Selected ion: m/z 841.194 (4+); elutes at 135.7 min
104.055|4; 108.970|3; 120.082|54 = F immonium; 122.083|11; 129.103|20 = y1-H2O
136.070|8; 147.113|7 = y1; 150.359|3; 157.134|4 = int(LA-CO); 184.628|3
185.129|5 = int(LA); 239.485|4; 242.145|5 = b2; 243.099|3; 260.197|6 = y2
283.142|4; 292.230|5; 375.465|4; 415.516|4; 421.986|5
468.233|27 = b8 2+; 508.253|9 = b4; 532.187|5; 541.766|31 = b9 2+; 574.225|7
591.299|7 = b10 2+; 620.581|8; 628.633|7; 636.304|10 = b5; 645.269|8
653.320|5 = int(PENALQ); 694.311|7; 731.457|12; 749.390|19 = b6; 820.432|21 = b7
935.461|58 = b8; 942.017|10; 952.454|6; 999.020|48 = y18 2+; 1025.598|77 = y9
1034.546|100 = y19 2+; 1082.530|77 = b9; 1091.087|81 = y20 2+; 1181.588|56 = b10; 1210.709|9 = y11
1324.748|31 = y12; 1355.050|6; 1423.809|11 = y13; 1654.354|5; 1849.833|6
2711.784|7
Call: LQHEQLADFVIADCNQLVNGKPENALQILK
ID confidence: high
Lower-ranked matches: nothing close
Molecular formula: C148H241N41O46S
Theoretical neutral mass: 3360.7500 Da
Intensity explained: 83%
Bonds covered: 16 of 29
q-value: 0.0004
Source protein: TOG domain-containing protein (GSPATT00035072001, A0C475)
Species: Paramecium tetraurelia

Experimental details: The sample comes from Paramecium tetraurelia. Experimental condition: material: whole-cell extract; time: beginning of sexual cycle (meiosis); medium: WGP medium, then starved; extract: anti-FLAG immunoprecipitate. Peptides were generated by digestion with trypsin. MS instrument: Q Exactive.